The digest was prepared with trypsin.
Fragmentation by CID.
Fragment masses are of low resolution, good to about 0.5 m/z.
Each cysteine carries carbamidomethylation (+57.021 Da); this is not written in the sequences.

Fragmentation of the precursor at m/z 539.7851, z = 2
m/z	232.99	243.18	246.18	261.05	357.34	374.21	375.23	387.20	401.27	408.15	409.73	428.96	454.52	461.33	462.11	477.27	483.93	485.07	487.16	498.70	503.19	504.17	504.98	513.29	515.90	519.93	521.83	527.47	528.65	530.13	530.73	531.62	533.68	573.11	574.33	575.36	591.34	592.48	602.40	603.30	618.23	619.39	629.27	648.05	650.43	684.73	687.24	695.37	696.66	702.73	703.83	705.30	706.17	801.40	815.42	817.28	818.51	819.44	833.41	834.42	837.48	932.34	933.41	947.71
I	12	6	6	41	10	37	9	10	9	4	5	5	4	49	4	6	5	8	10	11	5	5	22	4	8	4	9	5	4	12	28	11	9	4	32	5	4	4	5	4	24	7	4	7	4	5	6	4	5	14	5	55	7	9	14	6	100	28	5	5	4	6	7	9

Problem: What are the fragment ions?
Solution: 246.18 (y2 +VK); 461.33 (y4 +SQ); 574.33 (y5 +L); 818.51 (y7 +LM); 947.71 (y8 +E); 261.05 (b2 +ME); 504.98 (b4 +LM); 618.23 (b5 +L); 833.41 (b7 +SQ); 932.34 (b8 +V); 801.40 (y7-NH3); 243.18 (b2-H2O); 487.16 (b4-H2O); 815.42 (b7-H2O); 232.99 (a2); 374.21 (y3 or b3); 705.30 (y6 or b6); 530.73 (prec-H2O++); 575.36 (y5 iso1); 619.39 (b5 iso1); 819.44 (y7 iso1)

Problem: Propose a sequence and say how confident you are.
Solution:
1) MELMLSQVK (99%)

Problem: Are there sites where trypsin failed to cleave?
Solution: Missed cleavages: none.